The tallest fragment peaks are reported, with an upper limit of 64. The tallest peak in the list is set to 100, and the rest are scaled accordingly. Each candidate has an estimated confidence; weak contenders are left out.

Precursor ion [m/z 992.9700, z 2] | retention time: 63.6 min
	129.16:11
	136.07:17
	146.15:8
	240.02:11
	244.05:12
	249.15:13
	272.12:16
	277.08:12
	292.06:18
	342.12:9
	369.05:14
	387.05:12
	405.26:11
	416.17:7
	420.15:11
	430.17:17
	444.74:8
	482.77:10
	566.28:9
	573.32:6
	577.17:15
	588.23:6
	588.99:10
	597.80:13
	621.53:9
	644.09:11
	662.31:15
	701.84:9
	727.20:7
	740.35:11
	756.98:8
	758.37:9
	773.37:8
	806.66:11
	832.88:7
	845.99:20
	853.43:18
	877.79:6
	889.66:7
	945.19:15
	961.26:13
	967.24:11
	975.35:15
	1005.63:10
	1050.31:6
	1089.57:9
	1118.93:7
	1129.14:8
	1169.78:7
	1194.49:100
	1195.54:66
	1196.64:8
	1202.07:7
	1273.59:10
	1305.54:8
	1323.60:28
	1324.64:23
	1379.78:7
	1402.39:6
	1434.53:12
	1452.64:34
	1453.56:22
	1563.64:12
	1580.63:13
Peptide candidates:
1) LYQQEEPEDLYFSAPR (0.99)
Modifications: none | Molecular formula: C90H129N21O30 | Monoisotopic mass: 1983.9214 Da | Error: +2.0 ppm | Matched intensity: 58% | Backbone bonds with an ion: 10 of 15 | Precursor neutral mass: 1983.925 Da
Fragment ions: [(272.12, "y(2) +PR"), (430.17, "y(4) +SA"), (577.17, "y(5) +F"), (740.35, "y(6) +Y"), (853.43, "y(7) +L"), (1194.49, "y(10) +PED"), (597.80, "y(10) 2+"), (1323.60, "y(11) +E"), (1452.64, "y(12) +E"), (1580.63, "y(13) +Q"), (277.08, "b(2) +LY"), (405.26, "b(3) +Q"), (662.31, "b(5) +QE"), (1305.54, "y(11)-H2O"), (1434.53, "y(12)-H2O"), (1563.64, "y(13)-NH3"), (845.99, "y(14)-H2O 2+"), (387.05, "b(3)-H2O"), (773.37, "b(6)-H2O"), (249.15, "a(2)"), (136.07, "Imm-Y"), (1195.54, "y(10) isotope"), (1324.64, "y(11) isotope"), (1453.56, "y(12) isotope")]

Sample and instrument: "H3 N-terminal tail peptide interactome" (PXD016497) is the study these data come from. The sample was obtained from Xenopus laevis. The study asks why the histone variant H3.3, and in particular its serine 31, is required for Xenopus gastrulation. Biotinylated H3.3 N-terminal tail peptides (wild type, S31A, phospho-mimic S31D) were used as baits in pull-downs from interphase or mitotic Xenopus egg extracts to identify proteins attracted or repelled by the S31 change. For digestion, trypsin was used. How were the spectra acquired? On Orbitrap Fusion, using HCD. Fragment m/z values are accurate only to about 0.5.